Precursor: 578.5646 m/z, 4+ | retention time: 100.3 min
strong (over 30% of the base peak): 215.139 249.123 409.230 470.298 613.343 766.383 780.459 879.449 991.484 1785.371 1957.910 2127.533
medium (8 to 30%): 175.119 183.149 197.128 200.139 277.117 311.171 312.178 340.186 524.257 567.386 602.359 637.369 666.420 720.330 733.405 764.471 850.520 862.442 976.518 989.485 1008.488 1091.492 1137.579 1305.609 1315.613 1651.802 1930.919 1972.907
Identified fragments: 175.119 y1, 311.171 PVN internal, 340.186 b3-NH3, 470.298 b4, 602.359 y5, 666.420 b6, 733.405 y6, 766.383 y13++, 780.459 b7, 862.442 y7, 991.484 y8, 1305.609 y11
Candidate: KEVIPVNILDAQEEMKEVAR
Probability: 90%
Other candidates: -
Chemical formula: C100H171N27O33S
Calculated monoisotopic mass: 2310.2253 Da
Precursor error: +1.7 ppm
Share of listed intensity explained: 28%
Precursor neutral mass: 2310.229 Da

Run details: The sample comes from Rattus norvegicus. For digestion, trypsin was used. MS/MS acquired on Q Exactive.